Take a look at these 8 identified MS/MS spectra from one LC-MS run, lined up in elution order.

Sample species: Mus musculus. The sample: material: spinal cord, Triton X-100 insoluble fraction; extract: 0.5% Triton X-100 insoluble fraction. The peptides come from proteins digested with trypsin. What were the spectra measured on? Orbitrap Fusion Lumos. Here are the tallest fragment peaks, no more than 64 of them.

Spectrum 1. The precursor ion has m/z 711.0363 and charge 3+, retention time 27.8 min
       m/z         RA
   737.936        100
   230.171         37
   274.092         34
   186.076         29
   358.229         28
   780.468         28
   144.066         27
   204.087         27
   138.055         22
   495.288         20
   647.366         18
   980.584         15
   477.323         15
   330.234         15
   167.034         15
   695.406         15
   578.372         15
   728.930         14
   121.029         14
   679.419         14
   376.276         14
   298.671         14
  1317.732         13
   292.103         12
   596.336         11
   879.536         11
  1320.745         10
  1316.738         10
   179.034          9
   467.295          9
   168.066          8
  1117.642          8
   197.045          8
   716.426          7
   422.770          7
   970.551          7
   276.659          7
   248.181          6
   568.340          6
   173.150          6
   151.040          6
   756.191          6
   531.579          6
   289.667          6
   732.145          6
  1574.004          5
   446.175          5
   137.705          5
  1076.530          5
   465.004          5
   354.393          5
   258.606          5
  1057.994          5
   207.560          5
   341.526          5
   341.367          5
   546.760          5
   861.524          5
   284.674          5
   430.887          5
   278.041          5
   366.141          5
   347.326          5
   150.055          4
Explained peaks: 376.276 (y1 +K[TMT6plex]) | 477.323 (y2 +T) | 578.372 (y3 +T) | 679.419 (y4 +T) | 780.468 (y5 +T) | 879.536 (y6 +V) | 980.584 (y7 +T) | 1117.642 (y8 +H) | 358.229 (b1 +[TMT6plex]-Q) | 495.288 (b2 +H) | 596.336 (b3 +T) | 298.671 (b3²⁺) | 695.406 (b4 +V) | 861.524 (y6-H2O) | 289.667 (b3-H2O²⁺) | 330.234 (a1) | 467.295 (a2) | 568.340 (a3) | 138.055 (oxonium HexNAc fragment) | 144.066 (oxonium HexNAc fragment) | 168.066 (oxonium HexNAc-2H2O) | 186.076 (oxonium HexNAc-H2O) | 204.087 (oxonium HexNAc) | 274.092 (oxonium NeuAc-H2O) | 292.103 (oxonium NeuAc) | 366.141 (oxonium HexHexNAc) | 737.936 (Y0²⁺) | 230.171 (whole tag)
Leading candidate: [TMT6plex]-QHTVTTTTK[TMT6plex] + O-linked sugar of composition HexNAc1Hex1NeuAc1 (+656.228 Da) (site open)
Posterior probability: 90%

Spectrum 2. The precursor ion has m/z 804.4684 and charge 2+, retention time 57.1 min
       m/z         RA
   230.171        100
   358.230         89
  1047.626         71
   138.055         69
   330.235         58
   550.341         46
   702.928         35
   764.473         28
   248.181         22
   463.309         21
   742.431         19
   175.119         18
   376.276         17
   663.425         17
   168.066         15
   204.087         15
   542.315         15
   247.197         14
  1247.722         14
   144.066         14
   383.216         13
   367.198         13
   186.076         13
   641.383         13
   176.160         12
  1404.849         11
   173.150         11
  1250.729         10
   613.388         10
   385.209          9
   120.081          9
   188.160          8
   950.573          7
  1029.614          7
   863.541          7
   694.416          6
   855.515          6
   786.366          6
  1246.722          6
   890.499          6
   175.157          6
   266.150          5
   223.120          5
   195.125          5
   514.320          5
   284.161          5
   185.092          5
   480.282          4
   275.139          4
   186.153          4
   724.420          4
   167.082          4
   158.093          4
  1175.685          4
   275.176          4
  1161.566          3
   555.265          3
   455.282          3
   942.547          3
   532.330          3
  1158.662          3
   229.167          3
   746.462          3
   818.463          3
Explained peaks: 376.276 (y1 +K[TMT6plex]) | 463.309 (y2 +S) | 550.341 (y3 +S) | 663.425 (y4 +I) | 764.473 (y5 +T) | 863.541 (y6 +V) | 950.573 (y7 +S) | 1047.626 (y8 +P) | 358.230 (b1 +[TMT6plex]-Q) | 455.282 (b2 +P) | 542.315 (b3 +S) | 641.383 (b4 +V) | 742.431 (b5 +T) | 855.515 (b6 +I) | 942.547 (b7 +S) | 532.330 (y3-H2O) | 746.462 (y5-H2O) | 1029.614 (y8-H2O) | 724.420 (b5-H2O) | 330.235 (a1) | 514.320 (a3) | 613.388 (a4) | 138.055 (oxonium HexNAc fragment) | 144.066 (oxonium HexNAc fragment) | 168.066 (oxonium HexNAc-2H2O) | 186.076 (oxonium HexNAc-H2O) | 204.087 (oxonium HexNAc) | 702.928 (Y0²⁺) | 1404.849 (Y0) | 167.082 (PS-H2O internal) | 185.092 (PS internal) | 266.150 (PSV-H2O internal) | 284.161 (PSV internal) | 385.209 (PSVT internal) | 230.171 (whole tag)
Leading candidate: [TMT6plex]-QPSVTISSK[TMT6plex] with O-linked sugar of composition HexNAc1 (+203.079 Da); the site is not settled
Posterior probability: 90%

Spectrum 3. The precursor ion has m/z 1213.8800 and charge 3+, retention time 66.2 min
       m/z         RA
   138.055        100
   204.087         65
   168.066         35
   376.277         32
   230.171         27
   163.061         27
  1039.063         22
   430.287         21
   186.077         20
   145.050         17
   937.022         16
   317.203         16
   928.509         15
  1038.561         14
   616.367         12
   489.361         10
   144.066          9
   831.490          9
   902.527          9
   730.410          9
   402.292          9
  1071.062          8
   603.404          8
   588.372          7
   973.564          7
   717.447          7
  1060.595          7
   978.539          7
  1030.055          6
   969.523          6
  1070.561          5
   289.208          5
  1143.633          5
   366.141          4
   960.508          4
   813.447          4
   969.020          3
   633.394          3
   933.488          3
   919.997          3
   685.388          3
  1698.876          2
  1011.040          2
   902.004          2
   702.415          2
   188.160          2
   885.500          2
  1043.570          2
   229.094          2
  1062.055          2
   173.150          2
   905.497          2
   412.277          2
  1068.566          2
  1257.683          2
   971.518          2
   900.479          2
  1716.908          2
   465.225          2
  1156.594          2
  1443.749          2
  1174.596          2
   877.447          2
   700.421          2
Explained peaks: 376.277 (y1 +K[TMT6plex]) | 489.361 (y2 +I) | 603.404 (y3 +N) | 717.447 (y4 +N) | 831.490 (y5 +N) | 902.527 (y6 +A) | 973.564 (y7 +A) | 1060.595 (y8 +S) | 317.203 (b1 +[TMT6plex]-S) | 430.287 (b2 +L) | 616.367 (b3 +W) | 730.410 (b4 +N) | 877.447 (b5 +M[Oxidation]) | 700.421 (y4-NH3) | 885.500 (y6-NH3) | 1043.570 (y8-NH3) | 1143.633 (y9-CH4SO) | 1257.683 (y10-CH4SO) | 1443.749 (y11-CH4SO) | 412.277 (b2-H2O) | 813.447 (b5-CH4SO) | 900.479 (b6-CH4SO) | 971.518 (b7-CH4SO) | 1156.594 (b9-CH4SO) | 289.208 (a1) | 402.292 (a2) | 588.372 (a3) | 702.415 (a4) | 138.055 (oxonium HexNAc fragment) | 144.066 (oxonium HexNAc fragment) | 168.066 (oxonium HexNAc-2H2O) | 186.077 (oxonium HexNAc-H2O) | 204.087 (oxonium HexNAc) | 366.141 (oxonium HexHexNAc) | 969.020 (Y0²⁺) | 1070.561 (Y1²⁺) | 229.094 (NN internal) | 230.171 (whole tag) | 969.523 (Y0²⁺ 13C) | 1071.062 (Y1²⁺ 13C)
Leading candidate: [TMT6plex]-SLWN[Glycan:HexNAc2Hex8]M[Oxidation]SAANNNIK[TMT6plex]
Posterior probability: 90%

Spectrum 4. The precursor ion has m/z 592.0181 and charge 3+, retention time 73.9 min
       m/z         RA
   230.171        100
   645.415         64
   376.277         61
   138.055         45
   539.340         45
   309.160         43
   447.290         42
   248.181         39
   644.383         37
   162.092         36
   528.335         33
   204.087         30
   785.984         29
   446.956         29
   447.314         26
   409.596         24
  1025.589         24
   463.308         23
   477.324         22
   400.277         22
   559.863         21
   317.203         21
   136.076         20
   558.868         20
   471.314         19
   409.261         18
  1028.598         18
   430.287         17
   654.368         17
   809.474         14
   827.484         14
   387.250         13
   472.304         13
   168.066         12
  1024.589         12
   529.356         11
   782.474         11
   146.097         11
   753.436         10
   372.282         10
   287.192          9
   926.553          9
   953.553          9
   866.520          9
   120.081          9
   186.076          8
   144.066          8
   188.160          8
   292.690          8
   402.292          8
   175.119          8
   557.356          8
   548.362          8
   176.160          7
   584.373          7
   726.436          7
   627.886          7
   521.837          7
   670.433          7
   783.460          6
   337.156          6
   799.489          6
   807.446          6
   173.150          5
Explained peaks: 376.277 (y1 +K[TMT6plex]) | 477.324 (y2 +T) | 548.362 (y3 +A) | 645.415 (y4 +P) | 287.192 (b1 +[TMT6plex]-G) | 400.277 (b2 +L) | 471.314 (b3 +A) | 528.335 (b4 +G) | 726.436 (b6 +PT) | 827.484 (b7 +T) | 926.553 (b8 +V) | 809.474 (b7-H2O) | 372.282 (a2) | 799.489 (a7) | 138.055 (oxonium HexNAc fragment) | 144.066 (oxonium HexNAc fragment) | 168.066 (oxonium HexNAc-2H2O) | 186.076 (oxonium HexNAc-H2O) | 204.087 (oxonium HexNAc) | 785.984 (Y0²⁺) | 230.171 (whole tag)
Leading candidate: [TMT6plex]-GLAGPTTVPATK[TMT6plex] and O-linked sugar of composition HexNAc1 (+203.079 Da), position not fixed by the fragments
Posterior probability: 90%

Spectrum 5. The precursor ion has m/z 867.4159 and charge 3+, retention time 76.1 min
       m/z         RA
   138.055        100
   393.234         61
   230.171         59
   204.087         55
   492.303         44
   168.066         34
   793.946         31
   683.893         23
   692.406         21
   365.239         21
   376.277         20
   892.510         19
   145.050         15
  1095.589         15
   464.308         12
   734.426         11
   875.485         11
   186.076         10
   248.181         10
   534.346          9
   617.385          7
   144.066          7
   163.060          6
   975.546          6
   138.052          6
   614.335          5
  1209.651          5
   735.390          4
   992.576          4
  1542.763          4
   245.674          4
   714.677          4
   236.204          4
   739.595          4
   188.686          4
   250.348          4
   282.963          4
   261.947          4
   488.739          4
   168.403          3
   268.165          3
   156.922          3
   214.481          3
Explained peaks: 376.277 (y1 +K[TMT6plex]) | 534.346 (y3 +GT) | 892.510 (y6 +PFN) | 393.234 (b1 +[TMT6plex]-Y) | 492.303 (b2 +V) | 875.485 (y6-NH3) | 365.239 (a1) | 464.308 (a2) | 138.055 (oxonium HexNAc fragment) | 144.066 (oxonium HexNAc fragment) | 168.066 (oxonium HexNAc-2H2O) | 186.076 (oxonium HexNAc-H2O) | 204.087 (oxonium HexNAc) | 692.406 (Y0²⁺) | 793.946 (Y1²⁺) | 230.171 (whole tag)
Leading candidate: [TMT6plex]-YVPFN[Glycan:HexNAc2Hex5]GTK[TMT6plex]
Posterior probability: 90%

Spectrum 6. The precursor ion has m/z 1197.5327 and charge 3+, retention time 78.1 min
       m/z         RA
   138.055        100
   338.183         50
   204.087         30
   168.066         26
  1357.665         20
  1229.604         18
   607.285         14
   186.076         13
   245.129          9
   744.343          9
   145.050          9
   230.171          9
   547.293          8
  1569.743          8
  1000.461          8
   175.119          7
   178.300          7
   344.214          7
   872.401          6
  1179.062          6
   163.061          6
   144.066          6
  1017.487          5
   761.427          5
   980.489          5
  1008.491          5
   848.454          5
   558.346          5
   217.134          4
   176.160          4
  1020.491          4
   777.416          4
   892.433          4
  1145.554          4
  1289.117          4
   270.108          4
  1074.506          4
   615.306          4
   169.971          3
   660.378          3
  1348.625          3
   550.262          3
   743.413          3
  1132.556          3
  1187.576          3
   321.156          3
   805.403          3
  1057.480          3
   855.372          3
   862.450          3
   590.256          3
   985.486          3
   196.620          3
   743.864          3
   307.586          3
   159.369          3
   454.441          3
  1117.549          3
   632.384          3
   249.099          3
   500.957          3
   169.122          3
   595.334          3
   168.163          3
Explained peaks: 175.119 (y1 +R) | 338.183 (y2 +Y) | 550.262 (y4 +PD) | 607.285 (y5 +G) | 744.343 (y6 +H) | 872.401 (y7 +Q) | 985.486 (y8 +I) | 1132.556 (y9 +F) | 1229.604 (y10 +P) | 615.306 (y10²⁺) | 1357.665 (y12 +GA) | 1569.743 (y14 +PD) | 344.214 (b1 +[TMT6plex]-N) | 558.346 (b3 +LT) | 805.403 (b5 +SC[Carbamidomethyl]) | 1017.487 (b7 +PD) | 1074.506 (b8 +G) | 1145.554 (b9 +A) | 321.156 (y2-NH3) | 590.256 (y5-NH3) | 855.372 (y7-NH3) | 1000.461 (b7-NH3) | 1057.480 (b8-NH3) | 777.416 (a5) | 1117.549 (a9) | 138.055 (oxonium HexNAc fragment) | 144.066 (oxonium HexNAc fragment) | 168.066 (oxonium HexNAc-2H2O) | 186.076 (oxonium HexNAc-H2O) | 204.087 (oxonium HexNAc) | 1187.576 (Y0²⁺) | 1289.117 (Y1²⁺) | 217.134 (PF-CO internal) | 245.129 (PF internal) | 270.108 (PDG internal) | 230.171 (whole tag)
Leading candidate: [TMT6plex]-N[Glycan:HexNAc2Hex5]LTSC[Carbamidomethyl]PDGAPFIQHGPDYR
Posterior probability: 90%

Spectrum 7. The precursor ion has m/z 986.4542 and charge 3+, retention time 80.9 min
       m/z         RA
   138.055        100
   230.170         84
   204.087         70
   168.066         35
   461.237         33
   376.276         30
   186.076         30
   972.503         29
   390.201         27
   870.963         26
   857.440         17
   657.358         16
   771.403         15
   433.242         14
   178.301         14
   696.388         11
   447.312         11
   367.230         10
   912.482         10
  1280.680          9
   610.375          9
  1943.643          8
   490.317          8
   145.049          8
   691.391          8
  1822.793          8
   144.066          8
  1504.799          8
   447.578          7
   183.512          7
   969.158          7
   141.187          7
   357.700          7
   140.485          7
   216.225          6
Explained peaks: 376.276 (y1 +K[TMT6plex]) | 447.312 (y2 +A) | 610.375 (y3 +Y) | 857.440 (y5 +SC[Carbamidomethyl]) | 1280.680 (y9) | 390.201 (b1 +[TMT6plex]-C[Carbamidomethyl]) | 461.237 (b2 +A) | 657.358 (b4 +PV) | 771.403 (b5 +N) | 433.242 (a2) | 138.055 (oxonium HexNAc fragment) | 144.066 (oxonium HexNAc fragment) | 168.066 (oxonium HexNAc-2H2O) | 186.076 (oxonium HexNAc-H2O) | 204.087 (oxonium HexNAc) | 870.963 (Y0²⁺) | 972.503 (Y1²⁺) | 230.170 (whole tag)
Leading candidate: [TMT6plex]-C[Carbamidomethyl]APVN[Glycan:HexNAc2Hex5]ISC[Carbamidomethyl]YAK[TMT6plex]
Posterior probability: 90%

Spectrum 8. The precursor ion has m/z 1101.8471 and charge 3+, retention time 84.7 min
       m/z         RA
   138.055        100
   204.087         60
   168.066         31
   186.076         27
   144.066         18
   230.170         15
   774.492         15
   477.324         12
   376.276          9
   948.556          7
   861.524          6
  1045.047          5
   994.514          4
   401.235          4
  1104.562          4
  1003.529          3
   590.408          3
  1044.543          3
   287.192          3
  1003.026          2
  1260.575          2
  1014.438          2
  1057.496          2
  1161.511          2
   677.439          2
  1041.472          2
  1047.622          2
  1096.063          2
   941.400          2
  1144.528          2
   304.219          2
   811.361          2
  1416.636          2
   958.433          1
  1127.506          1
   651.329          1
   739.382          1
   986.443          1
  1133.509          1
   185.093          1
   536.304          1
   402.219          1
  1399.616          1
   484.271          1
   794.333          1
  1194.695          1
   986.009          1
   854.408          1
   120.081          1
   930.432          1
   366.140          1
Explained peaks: 376.276 (y1 +K[TMT6plex]) | 477.324 (y2 +T) | 590.408 (y3 +I) | 677.439 (y4 +S) | 774.492 (y5 +P) | 861.524 (y6 +S) | 948.556 (y7 +S) | 1047.622 (y8 +V) | 1194.695 (y9 +F) | 287.192 (b1 +[TMT6plex]-G) | 401.235 (b2 +N) | 651.329 (b4 +YS) | 811.361 (b5 +C[Carbamidomethyl]) | 958.433 (b6 +F) | 1057.496 (b7 +V) | 1144.528 (b8 +S) | 794.333 (b5-NH3) | 941.400 (b6-NH3) | 1127.506 (b8-NH3) | 536.304 (a3) | 930.432 (a6) | 138.055 (oxonium HexNAc fragment) | 144.066 (oxonium HexNAc fragment) | 168.066 (oxonium HexNAc-2H2O) | 186.076 (oxonium HexNAc-H2O) | 204.087 (oxonium HexNAc) | 366.140 (oxonium HexHexNAc) | 1003.026 (Y0²⁺) | 1104.562 (Y1²⁺) | 185.093 (SP internal) | 120.081 (immonium F) | 230.170 (whole tag) | 1003.529 (Y0²⁺ 13C)
Leading candidate: [TMT6plex]-GN[Glycan:HexNAc4Hex3]YSC[Carbamidomethyl]FVSSPSITK[TMT6plex]
Posterior probability: 90%